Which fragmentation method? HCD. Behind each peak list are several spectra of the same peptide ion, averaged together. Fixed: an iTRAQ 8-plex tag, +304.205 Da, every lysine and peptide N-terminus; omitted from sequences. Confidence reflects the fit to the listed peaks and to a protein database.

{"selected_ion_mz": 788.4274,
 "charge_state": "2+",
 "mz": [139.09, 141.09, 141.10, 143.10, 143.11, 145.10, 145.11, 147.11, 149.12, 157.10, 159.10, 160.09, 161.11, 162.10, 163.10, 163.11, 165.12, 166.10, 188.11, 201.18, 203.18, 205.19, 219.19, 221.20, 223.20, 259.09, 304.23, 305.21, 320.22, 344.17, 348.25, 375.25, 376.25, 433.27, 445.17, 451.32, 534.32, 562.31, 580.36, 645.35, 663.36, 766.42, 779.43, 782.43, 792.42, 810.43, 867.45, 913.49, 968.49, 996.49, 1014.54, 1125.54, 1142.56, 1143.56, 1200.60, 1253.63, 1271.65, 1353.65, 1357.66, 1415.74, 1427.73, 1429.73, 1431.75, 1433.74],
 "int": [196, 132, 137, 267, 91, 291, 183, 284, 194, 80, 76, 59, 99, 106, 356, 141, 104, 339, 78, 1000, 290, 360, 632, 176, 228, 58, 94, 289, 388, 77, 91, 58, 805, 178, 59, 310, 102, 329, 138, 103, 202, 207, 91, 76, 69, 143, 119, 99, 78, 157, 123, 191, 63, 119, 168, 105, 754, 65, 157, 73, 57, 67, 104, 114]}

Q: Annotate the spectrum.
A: 451.32 y1 +K; 580.36 y2 +E; 766.42 y4 +GE; 913.49 y5 +F; 1014.54 y6 +T; 1200.60 y8 +GE; 376.25 b1 +A; 433.27 b2 +G; 562.31 b3 +E; 663.36 b4 +T; 810.43 b5 +F; 867.45 b6 +G; 996.49 b7 +E; 1125.54 b8 +E; 645.35 b4-H2O; 792.42 b5-H2O; 348.25 a1; 534.32 a3; 782.43 a5; 968.49 a7; 779.43 prec-H2O 2+; 305.21 intact tag

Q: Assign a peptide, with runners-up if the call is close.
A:
#1 AGETFGEEK, 0.99

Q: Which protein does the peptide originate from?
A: Phosphoenolpyruvate-protein phosphotransferase (ptsI, P08839), residues 61 to 69.

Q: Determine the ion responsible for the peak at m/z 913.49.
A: For m/z 913.49, the assignment is y5: the last 5 residues (FGEEK), charge 1+.

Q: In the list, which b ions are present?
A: b1, b2, b3, b4, b5, b6, b7 and b8.

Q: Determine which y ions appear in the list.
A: y1, y2, y4, y5, y6 and y8.